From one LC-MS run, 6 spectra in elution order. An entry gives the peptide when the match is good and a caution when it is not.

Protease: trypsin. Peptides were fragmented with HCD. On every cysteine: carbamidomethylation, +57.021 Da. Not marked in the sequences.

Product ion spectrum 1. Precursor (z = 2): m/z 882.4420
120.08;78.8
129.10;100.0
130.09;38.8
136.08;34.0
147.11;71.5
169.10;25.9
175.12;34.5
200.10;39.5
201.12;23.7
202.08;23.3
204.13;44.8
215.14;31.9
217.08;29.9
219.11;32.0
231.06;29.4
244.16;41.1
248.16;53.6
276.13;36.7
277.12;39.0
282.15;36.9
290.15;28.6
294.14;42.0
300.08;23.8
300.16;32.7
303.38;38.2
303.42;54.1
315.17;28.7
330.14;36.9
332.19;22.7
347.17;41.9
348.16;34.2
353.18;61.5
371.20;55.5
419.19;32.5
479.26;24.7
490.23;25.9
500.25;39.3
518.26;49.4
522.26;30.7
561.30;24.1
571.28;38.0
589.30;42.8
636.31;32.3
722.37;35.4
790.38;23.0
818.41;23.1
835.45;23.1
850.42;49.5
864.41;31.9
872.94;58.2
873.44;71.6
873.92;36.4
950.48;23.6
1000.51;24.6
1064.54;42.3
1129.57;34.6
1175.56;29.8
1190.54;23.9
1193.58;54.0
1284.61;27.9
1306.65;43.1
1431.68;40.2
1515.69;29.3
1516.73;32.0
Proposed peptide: ERDVLTTGTGCPIDTK via the M+1 peak
How sure: 65%
Next best: none in contention
Peak assignments:
120.08;78.8 = unknown
129.10;100.0 = y1-H2O+
130.09;38.8 = y1-NH3+
136.08;34.0 = unknown
147.11;71.5 = y1+
169.10;25.9 = unknown
175.12;34.5 = unknown
200.10;39.5 = unknown
201.12;23.7 = unknown
202.08;23.3 = unknown
204.13;44.8 = unknown
215.14;31.9 = unknown
217.08;29.9 = unknown
219.11;32.0 = unknown
231.06;29.4 = unknown
244.16;41.1 = unknown
248.16;53.6 = y2+
276.13;36.7 = unknown
277.12;39.0 = unknown
282.15;36.9 = unknown
290.15;28.6 = unknown
294.14;42.0 = unknown
300.08;23.8 = unknown
300.16;32.7 = unknown
303.38;38.2 = unknown
303.42;54.1 = unknown
315.17;28.7 = unknown
330.14;36.9 = unknown
332.19;22.7 = unknown
347.17;41.9 = unknown
348.16;34.2 = unknown
353.18;61.5 = unknown
371.20;55.5 = unknown
419.19;32.5 = unknown
479.26;24.7 = unknown
490.23;25.9 = unknown
500.25;39.3 = b4+
518.26;49.4 = unknown
522.26;30.7 = unknown
561.30;24.1 = unknown
571.28;38.0 = unknown
589.30;42.8 = unknown
636.31;32.3 = unknown
722.37;35.4 = unknown
790.38;23.0 = y7+
818.41;23.1 = unknown
835.45;23.1 = unknown
850.42;49.5 = unknown
864.41;31.9 = unknown
872.94;58.2 = prec-H2O++
873.44;71.6 = prec-NH3++
873.92;36.4 = unknown
950.48;23.6 = unknown
1000.51;24.6 = unknown
1064.54;42.3 = unknown
1129.57;34.6 = unknown
1175.56;29.8 = unknown
1190.54;23.9 = b11+
1193.58;54.0 = unknown
1284.61;27.9 = unknown
1306.65;43.1 = unknown
1431.68;40.2 = unknown
1515.69;29.3 = b14+
1516.73;32.0 = unknown

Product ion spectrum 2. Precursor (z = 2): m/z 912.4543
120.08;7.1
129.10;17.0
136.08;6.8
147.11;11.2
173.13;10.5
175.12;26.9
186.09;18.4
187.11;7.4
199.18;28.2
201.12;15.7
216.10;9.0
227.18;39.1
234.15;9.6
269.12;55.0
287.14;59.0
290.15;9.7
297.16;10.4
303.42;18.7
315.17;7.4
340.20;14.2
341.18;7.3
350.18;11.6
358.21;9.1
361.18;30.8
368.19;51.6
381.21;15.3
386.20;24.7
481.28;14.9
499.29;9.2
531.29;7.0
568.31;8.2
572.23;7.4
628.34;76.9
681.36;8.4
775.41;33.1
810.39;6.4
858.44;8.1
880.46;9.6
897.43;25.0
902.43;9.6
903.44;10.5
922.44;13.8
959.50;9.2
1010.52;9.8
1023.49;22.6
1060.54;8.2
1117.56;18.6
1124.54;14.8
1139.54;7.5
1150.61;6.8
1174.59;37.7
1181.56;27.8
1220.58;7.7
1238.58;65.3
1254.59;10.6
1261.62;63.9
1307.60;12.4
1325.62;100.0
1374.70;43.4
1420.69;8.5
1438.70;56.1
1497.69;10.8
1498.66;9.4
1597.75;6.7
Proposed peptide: ILVDQDEISENSVFSK via the M+1 peak
How sure: 80%
Next best: ILVDQ[Deamidated]DEISENSVFSK (confidence 20%)
Peak assignments (best match):
120.08;7.1 = imm(F)
129.10;17.0 = y1-H2O+
136.08;6.8 = unknown
147.11;11.2 = y1+
173.13;10.5 = unknown
175.12;26.9 = unknown
186.09;18.4 = unknown
187.11;7.4 = unknown
199.18;28.2 = a2+
201.12;15.7 = unknown
216.10;9.0 = unknown
227.18;39.1 = b2+
234.15;9.6 = y2+
269.12;55.0 = unknown
287.14;59.0 = unknown
290.15;9.7 = unknown
297.16;10.4 = unknown
303.42;18.7 = unknown
315.17;7.4 = unknown
340.20;14.2 = unknown
341.18;7.3 = unknown
350.18;11.6 = unknown
358.21;9.1 = unknown
361.18;30.8 = unknown
368.19;51.6 = unknown
381.21;15.3 = y3+
386.20;24.7 = unknown
481.28;14.9 = unknown
499.29;9.2 = unknown
531.29;7.0 = unknown
568.31;8.2 = unknown
572.23;7.4 = unknown
628.34;76.9 = unknown
681.36;8.4 = y6+
775.41;33.1 = unknown
810.39;6.4 = y7+
858.44;8.1 = unknown
880.46;9.6 = unknown
897.43;25.0 = y8+
902.43;9.6 = unknown
903.44;10.5 = prec-NH3++
922.44;13.8 = unknown
959.50;9.2 = unknown
1010.52;9.8 = y9+
1023.49;22.6 = unknown
1060.54;8.2 = unknown
1117.56;18.6 = unknown
1124.54;14.8 = b10-H2O+
1139.54;7.5 = y10+
1150.61;6.8 = unknown
1174.59;37.7 = unknown
1181.56;27.8 = unknown
1220.58;7.7 = unknown
1238.58;65.3 = b11-H2O+
1254.59;10.6 = y11+
1261.62;63.9 = unknown
1307.60;12.4 = unknown
1325.62;100.0 = b12-H2O+
1374.70;43.4 = unknown
1420.69;8.5 = unknown
1438.70;56.1 = unknown
1497.69;10.8 = y13+
1498.66;9.4 = unknown
1597.75;6.7 = unknown

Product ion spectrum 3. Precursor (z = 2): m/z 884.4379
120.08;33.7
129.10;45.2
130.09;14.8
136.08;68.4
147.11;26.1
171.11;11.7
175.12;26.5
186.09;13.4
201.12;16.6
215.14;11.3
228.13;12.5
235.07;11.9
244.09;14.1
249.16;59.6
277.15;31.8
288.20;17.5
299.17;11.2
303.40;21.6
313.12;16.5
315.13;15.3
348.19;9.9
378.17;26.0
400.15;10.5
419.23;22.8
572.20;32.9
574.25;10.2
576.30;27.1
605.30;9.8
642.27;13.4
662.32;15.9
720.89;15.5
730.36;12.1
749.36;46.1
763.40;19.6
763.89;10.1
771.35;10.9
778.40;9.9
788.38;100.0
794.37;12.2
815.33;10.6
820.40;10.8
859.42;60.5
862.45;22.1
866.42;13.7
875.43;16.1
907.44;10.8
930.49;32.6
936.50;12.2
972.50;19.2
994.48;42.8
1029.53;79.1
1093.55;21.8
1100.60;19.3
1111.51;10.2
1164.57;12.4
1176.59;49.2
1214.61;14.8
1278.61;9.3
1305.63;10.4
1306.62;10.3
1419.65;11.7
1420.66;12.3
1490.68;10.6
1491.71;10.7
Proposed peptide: YLANEFGLAPDSNLDK via the M+1 peak
How sure: 85%
Next best: YLAN[Deamidated]EFGLAPDSNLDK (confidence 15%)
Calculated monoisotopic mass: 1765.8523 Da
Protein: S-crystallin SL11 (AWC38_SpisGene19473, A0A2B4RD34)
Species: Stylophora pistillata
Order not fixed by the main ion series: Y1-L2, P10-D11, N13-D15
Peak assignments (best match):
120.08;33.7 = imm(F)
129.10;45.2 = y1-H2O+
130.09;14.8 = y1-NH3+
136.08;68.4 = imm(Y)
147.11;26.1 = y1+
171.11;11.7 = internal GL
175.12;26.5 = unknown
186.09;13.4 = internal AN
201.12;16.6 = unknown
215.14;11.3 = unknown
228.13;12.5 = internal NL
235.07;11.9 = unknown
244.09;14.1 = internal NE
249.16;59.6 = a2+
277.15;31.8 = b2+
288.20;17.5 = unknown
299.17;11.2 = internal LAN
303.40;21.6 = unknown
313.12;16.5 = unknown
315.13;15.3 = internal ANE
348.19;9.9 = b3+
378.17;26.0 = unknown
400.15;10.5 = unknown
419.23;22.8 = unknown
572.20;32.9 = unknown
574.25;10.2 = b5-NH3+
576.30;27.1 = y5+
605.30;9.8 = unknown
642.27;13.4 = internal PDSNLD
662.32;15.9 = unknown
720.89;15.5 = unknown
730.36;12.1 = unknown
749.36;46.1 = unknown
763.40;19.6 = unknown
763.89;10.1 = unknown
771.35;10.9 = y7-NH3+
778.40;9.9 = unknown
788.38;100.0 = y7+
794.37;12.2 = unknown
815.33;10.6 = unknown
820.40;10.8 = unknown
859.42;60.5 = y8+
862.45;22.1 = unknown
866.42;13.7 = unknown
875.43;16.1 = prec-NH3++
907.44;10.8 = unknown
930.49;32.6 = unknown
936.50;12.2 = unknown
972.50;19.2 = y9+
994.48;42.8 = unknown
1029.53;79.1 = y10+
1093.55;21.8 = unknown
1100.60;19.3 = unknown
1111.51;10.2 = unknown
1164.57;12.4 = unknown
1176.59;49.2 = y11+
1214.61;14.8 = unknown
1278.61;9.3 = b12+
1305.63;10.4 = y12+
1306.62;10.3 = unknown
1419.65;11.7 = unknown
1420.66;12.3 = unknown
1490.68;10.6 = unknown
1491.71;10.7 = unknown

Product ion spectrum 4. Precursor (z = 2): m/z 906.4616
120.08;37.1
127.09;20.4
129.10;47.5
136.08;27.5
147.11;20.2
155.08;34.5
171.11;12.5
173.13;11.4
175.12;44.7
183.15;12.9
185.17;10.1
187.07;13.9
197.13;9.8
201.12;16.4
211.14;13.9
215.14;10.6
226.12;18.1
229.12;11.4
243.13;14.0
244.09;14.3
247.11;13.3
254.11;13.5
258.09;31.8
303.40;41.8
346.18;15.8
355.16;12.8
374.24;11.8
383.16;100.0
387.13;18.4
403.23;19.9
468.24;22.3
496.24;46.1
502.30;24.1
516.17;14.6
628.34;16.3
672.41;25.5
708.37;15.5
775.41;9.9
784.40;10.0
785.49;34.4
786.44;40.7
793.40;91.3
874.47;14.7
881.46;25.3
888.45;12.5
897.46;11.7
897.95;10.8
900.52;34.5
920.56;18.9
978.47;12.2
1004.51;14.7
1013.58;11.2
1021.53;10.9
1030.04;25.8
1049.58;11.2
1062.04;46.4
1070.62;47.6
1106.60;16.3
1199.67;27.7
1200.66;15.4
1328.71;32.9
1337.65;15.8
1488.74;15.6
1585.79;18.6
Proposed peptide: GPAPCEEGLDLGIVIDR via the M+1 peak
How sure: 99%
Next best: none in contention
Calculated monoisotopic mass: 1809.8931 Da
Order not fixed by the main ion series: G1-P2, G8-L9, G12-I13, I15-D16
Peak assignments:
120.08;37.1 = unknown
127.09;20.4 = a2+
129.10;47.5 = unknown
136.08;27.5 = unknown
147.11;20.2 = unknown
155.08;34.5 = b2+
171.11;12.5 = unknown
173.13;11.4 = unknown
175.12;44.7 = y1+
183.15;12.9 = unknown
185.17;10.1 = unknown
187.07;13.9 = unknown
197.13;9.8 = unknown
201.12;16.4 = unknown
211.14;13.9 = unknown
215.14;10.6 = unknown
226.12;18.1 = b3+
229.12;11.4 = unknown
243.13;14.0 = unknown
244.09;14.3 = unknown
247.11;13.3 = unknown
254.11;13.5 = unknown
258.09;31.8 = unknown
303.40;41.8 = unknown
346.18;15.8 = unknown
355.16;12.8 = unknown
374.24;11.8 = unknown
383.16;100.0 = unknown
387.13;18.4 = internal PCE
403.23;19.9 = y3+
468.24;22.3 = unknown
496.24;46.1 = unknown
502.30;24.1 = y4+
516.17;14.6 = unknown
628.34;16.3 = unknown
672.41;25.5 = y6+
708.37;15.5 = unknown
775.41;9.9 = unknown
784.40;10.0 = y14-H2O++
785.49;34.4 = y7+
786.44;40.7 = unknown
793.40;91.3 = y14++
874.47;14.7 = unknown
881.46;25.3 = unknown
888.45;12.5 = unknown
897.46;11.7 = unknown
897.95;10.8 = unknown
900.52;34.5 = y8+
920.56;18.9 = unknown
978.47;12.2 = unknown
1004.51;14.7 = unknown
1013.58;11.2 = unknown
1021.53;10.9 = unknown
1030.04;25.8 = unknown
1049.58;11.2 = unknown
1062.04;46.4 = unknown
1070.62;47.6 = y10+
1106.60;16.3 = unknown
1199.67;27.7 = y11+
1200.66;15.4 = unknown
1328.71;32.9 = y12+
1337.65;15.8 = unknown
1488.74;15.6 = y13+
1585.79;18.6 = y14+

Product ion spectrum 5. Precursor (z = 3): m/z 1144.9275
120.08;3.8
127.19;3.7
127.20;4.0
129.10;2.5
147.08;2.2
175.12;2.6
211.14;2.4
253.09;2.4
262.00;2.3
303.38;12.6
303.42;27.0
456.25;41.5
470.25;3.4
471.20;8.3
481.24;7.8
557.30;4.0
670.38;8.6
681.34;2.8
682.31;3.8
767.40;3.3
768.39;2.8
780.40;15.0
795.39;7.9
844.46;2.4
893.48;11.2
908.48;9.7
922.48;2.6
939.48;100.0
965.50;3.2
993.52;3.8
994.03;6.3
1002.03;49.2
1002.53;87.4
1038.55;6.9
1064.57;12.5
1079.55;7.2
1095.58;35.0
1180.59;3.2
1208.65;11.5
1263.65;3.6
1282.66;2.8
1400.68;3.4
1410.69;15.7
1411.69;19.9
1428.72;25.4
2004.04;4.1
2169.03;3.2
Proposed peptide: FAHDPLVLGETTFPATGQGNGLLGVPGDLTPPSR via the M+1 peak
How sure: 90%
Next best: none in contention
Calculated monoisotopic mass: 3430.7521 Da
Order not fixed by the main ion series: F1-D4, P5-L6, G9-E10, T12-F13, P14-L22, P26-D28, P31-S33
Peak assignments:
120.08;3.8 = imm(F)
127.19;3.7 = unknown
127.20;4.0 = unknown
129.10;2.5 = unknown
147.08;2.2 = unknown
175.12;2.6 = y1+
211.14;2.4 = internal PL
253.09;2.4 = internal HD
262.00;2.3 = unknown
303.38;12.6 = unknown
303.42;27.0 = unknown
456.25;41.5 = y4+
470.25;3.4 = y9++
471.20;8.3 = b4+
481.24;7.8 = unknown
557.30;4.0 = y5+
670.38;8.6 = y6+
681.34;2.8 = b6+
682.31;3.8 = unknown
767.40;3.3 = y7-H2O+
768.39;2.8 = y7-NH3+
780.40;15.0 = b7+
795.39;7.9 = unknown
844.46;2.4 = unknown
893.48;11.2 = b8+
908.48;9.7 = unknown
922.48;2.6 = unknown
939.48;100.0 = y9+
965.50;3.2 = unknown
993.52;3.8 = y21-H2O++
994.03;6.3 = y21-NH3++
1002.03;49.2 = unknown
1002.53;87.4 = y21++
1038.55;6.9 = y10+
1064.57;12.5 = unknown
1079.55;7.2 = b10+
1095.58;35.0 = y11+
1180.59;3.2 = b11+
1208.65;11.5 = y12+
1263.65;3.6 = b12-H2O+
1282.66;2.8 = unknown
1400.68;3.4 = unknown
1410.69;15.7 = b13-H2O+
1411.69;19.9 = b13-H2O+ iso1
1428.72;25.4 = b13+
2004.04;4.1 = y21+
2169.03;3.2 = unknown

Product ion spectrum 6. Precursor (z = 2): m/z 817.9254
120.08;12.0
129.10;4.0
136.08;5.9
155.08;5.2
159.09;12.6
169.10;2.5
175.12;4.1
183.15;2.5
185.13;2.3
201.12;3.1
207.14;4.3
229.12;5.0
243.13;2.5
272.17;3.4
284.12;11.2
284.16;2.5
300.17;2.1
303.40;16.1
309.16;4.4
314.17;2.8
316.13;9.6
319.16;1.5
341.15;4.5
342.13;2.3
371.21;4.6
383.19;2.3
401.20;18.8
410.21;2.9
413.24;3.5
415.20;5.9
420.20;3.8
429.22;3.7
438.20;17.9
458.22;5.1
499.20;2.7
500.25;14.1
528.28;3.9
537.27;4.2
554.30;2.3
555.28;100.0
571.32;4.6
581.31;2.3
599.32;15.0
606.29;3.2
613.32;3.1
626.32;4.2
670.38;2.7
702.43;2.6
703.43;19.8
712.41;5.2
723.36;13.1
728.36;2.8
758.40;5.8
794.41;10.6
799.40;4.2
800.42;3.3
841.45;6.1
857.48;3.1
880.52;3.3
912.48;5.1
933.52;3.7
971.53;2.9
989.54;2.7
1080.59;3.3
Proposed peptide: ALWEVIEAPAPGPGEV
How sure: 99%
Next best: none in contention
Calculated monoisotopic mass: 1633.8352 Da
Order not fixed by the main ion series: A1-L2, P13-V16
Peak assignments:
120.08;12.0 = unknown
129.10;4.0 = unknown
136.08;5.9 = unknown
155.08;5.2 = internal PG
159.09;12.6 = imm(W)
169.10;2.5 = internal AP
175.12;4.1 = unknown
183.15;2.5 = unknown
185.13;2.3 = b2+
201.12;3.1 = unknown
207.14;4.3 = unknown
229.12;5.0 = y2-H2O+
243.13;2.5 = internal IE
272.17;3.4 = unknown
284.12;11.2 = internal PGE
284.16;2.5 = unknown
300.17;2.1 = internal LW
303.40;16.1 = unknown
309.16;4.4 = internal PGPG
314.17;2.8 = internal IEA
316.13;9.6 = internal WE
319.16;1.5 = unknown
341.15;4.5 = internal GPGE
342.13;2.3 = unknown
371.21;4.6 = b3+
383.19;2.3 = y4-H2O+
401.20;18.8 = y4+
410.21;2.9 = unknown
413.24;3.5 = internal VIEA
415.20;5.9 = internal WEV
420.20;3.8 = unknown
429.22;3.7 = internal LWE
438.20;17.9 = internal PGPGE
458.22;5.1 = y5+
499.20;2.7 = unknown
500.25;14.1 = b4+
528.28;3.9 = internal LWEV
537.27;4.2 = y6-H2O+
554.30;2.3 = unknown
555.28;100.0 = y6+
571.32;4.6 = a5+
581.31;2.3 = b5-H2O+
599.32;15.0 = b5+
606.29;3.2 = unknown
613.32;3.1 = unknown
626.32;4.2 = y7+
670.38;2.7 = unknown
702.43;2.6 = unknown
703.43;19.8 = unknown
712.41;5.2 = b6+
723.36;13.1 = y8+
728.36;2.8 = unknown
758.40;5.8 = unknown
794.41;10.6 = y9+
799.40;4.2 = unknown
800.42;3.3 = unknown
841.45;6.1 = b7+
857.48;3.1 = unknown
880.52;3.3 = unknown
912.48;5.1 = b8+
933.52;3.7 = unknown
971.53;2.9 = unknown
989.54;2.7 = unknown
1080.59;3.3 = b10+